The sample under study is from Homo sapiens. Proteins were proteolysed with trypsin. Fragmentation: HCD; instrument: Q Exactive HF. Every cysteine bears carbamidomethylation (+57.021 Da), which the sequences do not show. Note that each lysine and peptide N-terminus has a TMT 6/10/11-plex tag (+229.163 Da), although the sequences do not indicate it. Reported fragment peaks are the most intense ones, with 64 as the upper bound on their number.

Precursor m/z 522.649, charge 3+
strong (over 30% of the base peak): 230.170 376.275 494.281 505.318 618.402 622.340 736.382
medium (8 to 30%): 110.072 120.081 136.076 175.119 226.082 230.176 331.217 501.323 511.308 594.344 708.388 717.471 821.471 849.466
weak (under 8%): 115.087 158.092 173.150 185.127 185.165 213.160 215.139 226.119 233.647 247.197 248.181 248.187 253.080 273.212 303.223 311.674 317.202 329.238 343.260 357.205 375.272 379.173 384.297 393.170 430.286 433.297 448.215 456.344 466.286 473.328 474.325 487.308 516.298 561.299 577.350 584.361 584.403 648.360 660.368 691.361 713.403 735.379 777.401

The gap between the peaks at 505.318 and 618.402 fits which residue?
Observed difference: 113.084. Matching residue: leucine or isoleucine (L/I). Residue mass: 113.084.

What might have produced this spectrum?
TYQNLVIEK (almost certain)

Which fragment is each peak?
136.076: Y immonium
185.165: int LV-CO
213.160: int LV
230.170: intact tag
303.223: a1+
331.217: b1+
376.275: y1+
466.286: a2+
487.308: y2-H2O+
494.281: b2+
505.318: y2+
594.344: a3+
618.402: y3+
622.340: b3+
708.388: a4+
717.471: y4+
736.382: b4+
821.471: a5+
849.466: b5+